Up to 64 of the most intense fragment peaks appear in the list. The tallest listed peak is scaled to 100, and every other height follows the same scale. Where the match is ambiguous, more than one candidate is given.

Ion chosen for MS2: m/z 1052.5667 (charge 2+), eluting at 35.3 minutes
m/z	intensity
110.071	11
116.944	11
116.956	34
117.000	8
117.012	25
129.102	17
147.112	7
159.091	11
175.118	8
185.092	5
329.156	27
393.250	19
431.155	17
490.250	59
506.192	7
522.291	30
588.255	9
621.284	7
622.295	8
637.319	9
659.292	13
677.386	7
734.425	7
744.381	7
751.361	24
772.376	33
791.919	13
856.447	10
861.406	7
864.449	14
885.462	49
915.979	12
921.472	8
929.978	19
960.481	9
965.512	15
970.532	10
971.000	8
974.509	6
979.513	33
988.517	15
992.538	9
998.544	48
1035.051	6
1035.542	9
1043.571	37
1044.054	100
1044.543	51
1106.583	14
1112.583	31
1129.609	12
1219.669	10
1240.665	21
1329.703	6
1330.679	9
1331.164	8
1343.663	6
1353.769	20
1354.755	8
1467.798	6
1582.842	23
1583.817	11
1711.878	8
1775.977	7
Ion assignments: 147.112 = y1+ +K, 393.250 = y3+ +FV, 522.291 = y4+ +E, 637.319 = y5+ +D, 751.361 = y6+ +N, 864.449 = y7+ +I, 992.538 = y8+ +K, 1106.583 = y9+ +N, 1219.669 = y10+ +L, 1775.977 = y15+, 974.509 = y17++ +GD, 329.156 = b3+ +RGD, 588.255 = b5+ +MQ, 659.292 = b6+ +A, 772.376 = b7+ +L, 885.462 = b8+ +L, 998.544 = b9+ +L, 1112.583 = b10+ +N, 1353.769 = b12+ +KI, 677.386 = b12++, 1467.798 = b13+ +N, 1582.842 = b14+ +D, 791.919 = b14++, 1711.878 = b15+ +E, 856.447 = b15++, 929.978 = b16++ +F, 979.513 = b17++ +V, 129.102 = y1-H2O+, 965.512 = y17-H2O++, 921.472 = b16-NH3++, 971.000 = b17-NH3++, 744.381 = a7+, 1044.054 = p-NH3++
Leading candidate: RGDMQALLLNKINDEFVK (0.99)
Modifications: none
Elemental formula: C92H154N26O28S
Protein's organism: Akkermansia muciniphila
Observed mass: 2103.119 Da

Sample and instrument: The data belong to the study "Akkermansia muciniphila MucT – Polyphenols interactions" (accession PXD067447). Sampled organism(s): Akkermansia muciniphila ATCC BAA-835. Conditions of this sample: strain: MucT (ATCC BAA-835); material: cells; medium: basal medium; treatment: vehicle control; time: 21 h. The proteins underwent trypsin digestion. Mass spectrometer: Orbitrap Exploris 480. Fragmentation method: HCD.